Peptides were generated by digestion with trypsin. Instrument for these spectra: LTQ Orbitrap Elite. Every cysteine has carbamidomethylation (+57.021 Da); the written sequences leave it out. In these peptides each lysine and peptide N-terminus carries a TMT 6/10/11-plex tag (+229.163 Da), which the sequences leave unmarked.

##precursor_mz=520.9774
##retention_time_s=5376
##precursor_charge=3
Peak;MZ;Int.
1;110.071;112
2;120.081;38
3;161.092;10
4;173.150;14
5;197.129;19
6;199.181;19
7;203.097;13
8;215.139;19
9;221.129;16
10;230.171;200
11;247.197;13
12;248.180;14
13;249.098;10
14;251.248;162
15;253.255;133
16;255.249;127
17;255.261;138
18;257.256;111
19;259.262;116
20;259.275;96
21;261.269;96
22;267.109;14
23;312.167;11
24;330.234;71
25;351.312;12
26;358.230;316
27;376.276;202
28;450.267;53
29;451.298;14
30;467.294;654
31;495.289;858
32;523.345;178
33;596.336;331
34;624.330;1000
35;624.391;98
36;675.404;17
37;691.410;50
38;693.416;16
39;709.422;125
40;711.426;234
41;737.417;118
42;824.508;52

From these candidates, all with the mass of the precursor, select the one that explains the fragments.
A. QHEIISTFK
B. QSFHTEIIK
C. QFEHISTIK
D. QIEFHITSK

A, QHEIISTFK.

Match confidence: 0.99
What each peak is: y1 = 376.28; y2 = 523.35; y3 = 624.39; y4 = 711.43; y5 = 824.51; b1 = 358.23; b2 = 495.29; b3 = 624.33; b4 = 737.42; y4-H2O = 693.42; a1 = 330.23; a2 = 467.29; a3 = 596.34; a4 = 709.42; int(HE-H2O) = 249.10; int(HE) = 267.11; Imm-H = 110.07; Imm-F = 120.08; tag ion = 230.17